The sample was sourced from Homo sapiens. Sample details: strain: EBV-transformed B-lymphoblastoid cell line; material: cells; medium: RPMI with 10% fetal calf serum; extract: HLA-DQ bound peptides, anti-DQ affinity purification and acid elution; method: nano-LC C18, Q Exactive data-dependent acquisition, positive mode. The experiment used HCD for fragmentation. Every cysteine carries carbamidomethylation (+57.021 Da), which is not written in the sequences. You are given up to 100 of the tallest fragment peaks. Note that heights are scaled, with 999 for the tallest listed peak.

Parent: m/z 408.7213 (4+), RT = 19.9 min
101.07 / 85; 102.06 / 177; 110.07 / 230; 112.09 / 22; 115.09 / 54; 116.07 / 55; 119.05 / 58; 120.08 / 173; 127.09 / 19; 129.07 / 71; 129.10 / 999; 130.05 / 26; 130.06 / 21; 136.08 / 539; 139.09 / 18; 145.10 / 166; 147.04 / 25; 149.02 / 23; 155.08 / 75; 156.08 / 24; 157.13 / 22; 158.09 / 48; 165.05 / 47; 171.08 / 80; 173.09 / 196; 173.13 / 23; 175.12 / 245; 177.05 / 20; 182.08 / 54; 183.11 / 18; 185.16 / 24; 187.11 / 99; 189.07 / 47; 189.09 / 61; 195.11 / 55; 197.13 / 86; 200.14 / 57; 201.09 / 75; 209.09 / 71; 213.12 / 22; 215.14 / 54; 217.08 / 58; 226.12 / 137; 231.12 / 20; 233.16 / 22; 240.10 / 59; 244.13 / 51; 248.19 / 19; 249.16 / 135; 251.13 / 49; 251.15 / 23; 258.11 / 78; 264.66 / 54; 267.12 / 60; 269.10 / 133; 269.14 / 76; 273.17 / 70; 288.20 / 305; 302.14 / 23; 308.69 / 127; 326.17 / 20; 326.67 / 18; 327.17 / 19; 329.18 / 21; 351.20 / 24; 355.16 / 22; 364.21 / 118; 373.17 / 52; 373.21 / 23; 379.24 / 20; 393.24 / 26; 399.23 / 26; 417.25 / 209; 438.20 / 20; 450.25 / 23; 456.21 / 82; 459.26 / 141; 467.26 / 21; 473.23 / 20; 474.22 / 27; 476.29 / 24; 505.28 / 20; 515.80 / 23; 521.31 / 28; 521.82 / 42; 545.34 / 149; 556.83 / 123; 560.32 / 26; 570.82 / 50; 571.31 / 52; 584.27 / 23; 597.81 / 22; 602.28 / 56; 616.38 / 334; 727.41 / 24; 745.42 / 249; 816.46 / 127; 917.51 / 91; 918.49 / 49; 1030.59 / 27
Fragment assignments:
mz,ion
175.12,y1
288.20,y2
417.25,y3
545.34,y4
273.17,y4(2+)
616.38,y5
308.69,y5(2+)
745.42,y6
373.21,y6(2+)
816.46,y7
917.51,y8
459.26,y8(2+)
1030.59,y9
515.80,y9(2+)
217.08,b2
173.09,b3(2+)
474.22,b4
602.28,b5
158.09,y1-NH3
399.23,y3-H2O
264.66,y4-NH3(2+)
727.41,y6-H2O
364.21,y6-H2O(2+)
450.25,y8-H2O(2+)
570.82,y10-H2O(2+)
571.31,y10-NH3(2+)
327.17,b3-H2O
456.21,b4-H2O
584.27,b5-H2O
189.09,a2
302.14,internal TAE
329.18,internal EAK
355.16,internal DKE-H2O
373.17,internal DKE
101.07,Q immonium
102.06,E immonium
112.09,R-NH3 immonium
Peptide call: TDKEQLTAEAKELR
Confidence in the match: firm
Elemental formula: C68H118N20O26
Error: +2.1 ppm
Explained intensity: 42%
From protein: TNFAIP3-interacting protein 1 (TNIP1, Q15025)
Measured neutral mass: 1630.856 Da